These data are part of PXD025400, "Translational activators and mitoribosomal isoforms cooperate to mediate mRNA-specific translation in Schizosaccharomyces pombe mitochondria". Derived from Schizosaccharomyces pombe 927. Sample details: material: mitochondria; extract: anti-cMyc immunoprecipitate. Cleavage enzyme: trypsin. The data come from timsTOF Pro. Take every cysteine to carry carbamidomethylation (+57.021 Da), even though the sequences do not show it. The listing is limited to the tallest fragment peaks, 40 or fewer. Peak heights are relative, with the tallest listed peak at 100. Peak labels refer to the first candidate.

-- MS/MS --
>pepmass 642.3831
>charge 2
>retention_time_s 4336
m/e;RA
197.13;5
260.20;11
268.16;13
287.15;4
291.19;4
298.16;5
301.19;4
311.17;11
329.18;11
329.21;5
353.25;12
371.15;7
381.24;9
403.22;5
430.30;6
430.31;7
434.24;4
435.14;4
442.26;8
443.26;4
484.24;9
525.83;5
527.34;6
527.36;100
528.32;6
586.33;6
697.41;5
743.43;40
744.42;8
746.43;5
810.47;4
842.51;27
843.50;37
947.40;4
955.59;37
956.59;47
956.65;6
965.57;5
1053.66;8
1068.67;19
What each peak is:
* 260.20 = y2
* 430.30 = y4
* 527.36 = y5
* 743.43 = y7
* 842.51 = y8
* 955.59 = y9
* 1068.67 = y10
* 329.18 = b3
* 442.26 = b4
* 525.83 = y10-18^2+
* 311.17 = b3-18
* 301.19 = a3
* 371.15 = internal TDPG
Best hit: NTLIVTDPGIIK
Estimated confidence: 99%
Modifications: none
Precursor mass error: +1.6 ppm
Share of listed intensity explained: 54%
Bond coverage: 7 of 11
Protein match: Alcohol dehydrogenase 4 (adh4, Q09669)
Protein's organism: Schizosaccharomyces pombe
Stretches of unproven order: N1-T2, T6-D7, G9-I10, I11-K12